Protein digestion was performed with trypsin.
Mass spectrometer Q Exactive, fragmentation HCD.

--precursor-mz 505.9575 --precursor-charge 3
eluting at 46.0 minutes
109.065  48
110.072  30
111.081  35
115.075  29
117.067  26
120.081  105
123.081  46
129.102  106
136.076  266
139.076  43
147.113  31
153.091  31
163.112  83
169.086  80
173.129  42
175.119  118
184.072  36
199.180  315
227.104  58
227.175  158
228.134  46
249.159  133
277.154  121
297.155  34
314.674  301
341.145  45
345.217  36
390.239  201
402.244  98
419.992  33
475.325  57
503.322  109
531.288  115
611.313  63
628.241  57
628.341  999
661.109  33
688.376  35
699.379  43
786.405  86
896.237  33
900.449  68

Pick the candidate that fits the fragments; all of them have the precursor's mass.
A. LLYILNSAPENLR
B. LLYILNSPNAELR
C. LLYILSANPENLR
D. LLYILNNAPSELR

Candidate A: LLYILNSAPENLR.

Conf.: confident, 99%
Peak assignments: [(628.34, "y5"), (199.18, "a2"), (314.67, "y5++"), (136.08, "imm. Y"), (390.24, "b3"), (227.18, "b2"), (249.16, "internal LY-CO"), (277.15, "internal LY"), (175.12, "y1"), (531.29, "y4"), (503.32, "b4"), (402.24, "y3"), (786.41, "y7"), (900.45, "y8"), (611.31, "y5-NH3"), (227.10, "internal PE"), (475.33, "a4"), (228.13, "internal LN"), (341.15, "internal PEN"), (699.38, "y6")]